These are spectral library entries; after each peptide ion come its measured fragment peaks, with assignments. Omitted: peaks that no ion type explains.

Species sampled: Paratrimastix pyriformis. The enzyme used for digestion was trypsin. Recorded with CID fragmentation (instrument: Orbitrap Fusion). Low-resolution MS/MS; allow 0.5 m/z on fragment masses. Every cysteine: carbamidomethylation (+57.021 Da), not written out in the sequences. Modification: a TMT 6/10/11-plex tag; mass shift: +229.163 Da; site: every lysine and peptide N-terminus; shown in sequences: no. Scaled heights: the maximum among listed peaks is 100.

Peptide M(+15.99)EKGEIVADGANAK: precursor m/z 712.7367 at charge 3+
974.5=18.0 (y(8));
875.4=44.5 (y(7));
804.4=30.8 (y(6));
788.4=34.8 (b(11)²⁺);
724.5=78.4 (b(9)²⁺);
690.6=21.3 (y(5) M+1);
689.4=100.0 (y(5));
667.1=62.2 (b(8)²⁺);
631.3=48.9 (b(7)²⁺);
561.3=36.4 (y(3));
525.4=29.1 (b(5)²⁺)
Conf.: 99%

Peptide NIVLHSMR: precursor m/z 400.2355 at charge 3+
669.4=28.3 (b(4));
644.2=4.7 (y(5) M+1);
643.3=18.1 (y(5));
556.5=34.4 (b(3));
531.2=6.3 (y(4) M+1);
530.2=37.5 (y(4));
513.2=10.5 (y(4)-NH3 or b(7)²⁺);
458.3=5.7 (b(2) M+1);
457.3=37.3 (b(2));
394.3=100.0 (p-H2O³⁺);
393.2=29.3 (y(3));
375.2=3.7 (y(3)-H2O);
344.3=5.3 (b(1));
322.3=15.7 (y(5)²⁺);
265.7=28.0 (y(4)²⁺)
Conf.: 99%

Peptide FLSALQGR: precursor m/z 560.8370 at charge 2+
946.7=31.6 (b(7));
889.6=58.2 (b(6));
861.6=5.9 (a(6));
761.6=100.0 (b(5));
745.5=6.4 (y(7) M+1);
744.4=89.9 (y(7));
648.4=93.4 (b(4));
631.4=73.2 (y(6));
630.3=12.4 (b(4)-H2O);
620.4=6.7 (a(4));
577.3=24.4 (b(3));
552.0=83.9 (p-H2O²⁺);
544.3=21.2 (y(5));
490.3=50.3 (b(2));
473.2=10.3 (y(4));
462.4=11.0 (a(2));
378.1=5.4 (b(1) M+1);
377.3=59.8 (b(1));
360.2=9.3 (y(3));
349.3=25.6 (a(1));
343.2=8.2 (y(3)-NH3);
232.2=4.9 (y(2));
175.2=11.0 (y(1))
Conf.: 99%

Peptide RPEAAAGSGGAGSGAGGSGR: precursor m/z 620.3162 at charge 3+
1083.6=6.1 (b(10));
1035.5=5.4 (y(14) M+1);
1034.5=12.3 (y(14));
1026.5=5.3 (b(9));
977.4=9.7 (y(13));
891.4=7.9 (y(12) M+1);
890.3=24.0 (y(12));
882.5=8.4 (b(7));
843.2=9.1 (b(19)²⁺);
834.5=5.7 (y(11) M+1);
833.4=25.2 (y(11));
825.5=9.4 (b(6));
776.3=21.5 (y(10));
770.9=8.3 (b(17)²⁺);
754.4=8.1 (b(5));
742.5=15.3 (b(16)²⁺);
737.4=11.7 (y(19)²⁺ or b(5)-NH3);
713.9=27.5 (b(15)²⁺);
706.3=13.4 (y(9) M+1);
705.2=84.9 (y(9));
678.4=29.8 (b(14)²⁺);
669.3=8.5 (b(14)-H2O²⁺);
649.8=41.9 (b(13)²⁺);
648.2=30.2 (y(8));
641.0=11.5 (b(13)-H2O²⁺);
614.4=71.4 (p-H2O³⁺);
606.4=51.5 (b(12)²⁺);
588.6=20.8 (y(16)²⁺);
577.9=100.0 (b(11)²⁺);
562.2=8.5 (y(7) M+1);
561.3=48.8 (y(7));
542.4=77.5 (b(10)²⁺);
513.9=38.5 (b(9)²⁺);
504.3=16.2 (y(6));
485.2=18.2 (b(8)²⁺);
441.8=25.7 (b(7)²⁺);
433.2=41.7 (y(5));
413.4=20.1 (b(6)²⁺);
377.9=9.5 (b(5)²⁺);
376.3=7.7 (y(4));
342.3=9.2 (b(4)²⁺);
306.9=21.0 (b(3)²⁺)
Conf.: 99%

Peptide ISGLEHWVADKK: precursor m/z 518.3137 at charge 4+
867.3=3.0 (b(6) M+1);
866.4=7.1 (b(6));
730.6=9.9 (b(5) M+1);
729.4=28.2 (b(5));
671.5=3.4 (y(7)²⁺);
669.4=3.3 (b(10)²⁺);
603.2=79.9 (y(6)²⁺);
600.3=4.8 (b(4));
576.6=14.7 (b(8)²⁺);
527.0=10.0 (b(7)²⁺);
510.0=100.0 (y(5)²⁺);
487.3=3.2 (b(3));
460.6=48.7 (y(4)²⁺);
448.3=24.2 (y(7)³⁺);
433.9=57.7 (b(6)²⁺);
424.8=9.4 (y(3)²⁺ or b(6)-H2O²⁺);
377.4=1.9 (y(1) M+1);
376.3=5.4 (y(1));
367.3=17.9 (y(2)²⁺);
159.1=2.6 (Imm-W)
Conf.: 99%

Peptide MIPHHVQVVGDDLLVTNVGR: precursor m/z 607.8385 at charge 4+
892.9=100.0 (b(14)²⁺);
835.8=59.7 (b(13)²⁺);
779.7=55.9 (b(12)²⁺);
733.4=21.3 (b(18)³⁺);
662.3=39.1 (b(16)³⁺);
646.5=16.4 (y(6) M+1);
645.4=55.6 (y(6));
636.1=3.0 (b(9)²⁺);
628.6=57.5 (b(15)³⁺);
595.6=69.1 (b(14)³⁺);
586.3=7.7 (b(8)²⁺);
557.9=44.5 (b(13)³⁺);
547.3=19.5 (y(5) M+1);
546.3=69.1 (y(5));
520.2=17.4 (b(12)³⁺);
445.3=23.4 (y(4));
380.0=6.1 (y(7)²⁺);
331.3=8.4 (y(3));
323.4=11.7 (y(6)²⁺);
232.2=4.0 (y(2))
Conf.: 99%